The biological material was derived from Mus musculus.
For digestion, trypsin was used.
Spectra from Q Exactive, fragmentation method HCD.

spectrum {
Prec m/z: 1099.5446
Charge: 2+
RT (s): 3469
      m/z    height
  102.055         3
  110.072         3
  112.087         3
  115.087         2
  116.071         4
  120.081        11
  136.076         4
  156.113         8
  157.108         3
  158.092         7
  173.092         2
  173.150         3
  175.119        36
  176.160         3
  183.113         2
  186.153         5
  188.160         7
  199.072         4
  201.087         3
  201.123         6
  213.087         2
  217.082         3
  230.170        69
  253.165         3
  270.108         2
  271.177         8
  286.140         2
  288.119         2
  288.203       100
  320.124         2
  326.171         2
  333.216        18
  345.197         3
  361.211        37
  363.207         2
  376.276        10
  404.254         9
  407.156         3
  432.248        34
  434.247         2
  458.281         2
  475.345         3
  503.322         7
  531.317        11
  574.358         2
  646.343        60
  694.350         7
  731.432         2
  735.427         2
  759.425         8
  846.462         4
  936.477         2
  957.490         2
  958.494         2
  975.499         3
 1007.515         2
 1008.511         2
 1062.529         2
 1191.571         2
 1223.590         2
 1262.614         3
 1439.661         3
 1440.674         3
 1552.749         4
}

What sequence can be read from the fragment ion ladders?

The precursor's neutral mass is 2197.075 Da, given m/z 1099.5446 and charge 2+.

y ions read from the C-terminal end; the starting point is water plus a proton (19.018):
y1 175.119: +156.101 = R
y2 288.203: +113.084 = L/I
y? 694.350: +406.147 = an unresolved gap
y? 936.477: +242.127 = a gap, perhaps E + L/I
y? 1007.515: +71.038 = A
y? 1223.590: +216.075 = a gap, perhaps D + T, or E + S
y? 1439.661: +216.071 = a gap, perhaps D + T, or E + S
y? 1552.749: +113.088 = L/I
Mass difference, last y ion to MH+: 645.33 = an unresolved gap

b ions: N-terminus first, starting mass one proton (1.007):
b1 361.211: +360.204 = M with the terminal +229.16
b2 432.248: +71.037 = A
b3 531.317: +99.069 = V
b4 646.343: +115.026 = D
b5 759.425: +113.082 = L/I
b6 846.462: +87.037 = S
b7 975.499: +129.037 = E
b8 1062.529: +87.030 = S
b9 1191.571: +129.042 = E
b10 1262.614: +71.043 = A

Together the steps give (+229.16)-MAVDLSESEA(242.127 Da)(406.147 Da)LR, with each open stretch written as its mass. L stands for leucine or isoleucine, which have the same mass.

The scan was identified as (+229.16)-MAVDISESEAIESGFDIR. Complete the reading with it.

242.127 Da is IE, whose residues add up to 242.127.
406.147 Da is SGFD, whose residues add up to 406.149.
Calculated mass 2197.078 Da; observed 2197.075 Da.

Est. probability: 99%
Peak assignments: E immonium (102.055) | R-NH3 immonium (112.087) | F immonium (120.081) | y1-H2O (157.108) | y1-NH3 (158.092) | EA-CO internal (173.092) | y1 (175.119) | IS-H2O internal (183.113) | SE-H2O internal (199.072) | EA internal (201.087) | IS internal (201.123) | SE internal (217.082) | intact tag (230.170) | SEA-H2O internal (270.108) | y2-NH3 (271.177) | AVD internal (286.140) | SEA internal (288.119) | y2 (288.203) | GFD internal (320.124) | a1 (333.216) | b1 (361.211) | a2 (404.254) | SGFD internal (407.156) | b2 (432.248) | a3 (503.322) | b3 (531.317) | b4 (646.343) | y6 (694.350) | a5 (731.432) | b5 (759.425) | b6 (846.462) | y8 (936.477) | b7-H2O (957.490) | b7-H2O 13C (958.494) | b7 (975.499) | y9 (1007.515) | y9 13C (1008.511) | b8 (1062.529) | b9 (1191.571) | y11 (1223.590) | b10 (1262.614) | y13 (1439.661) | y13 13C (1440.674) | y14 (1552.749)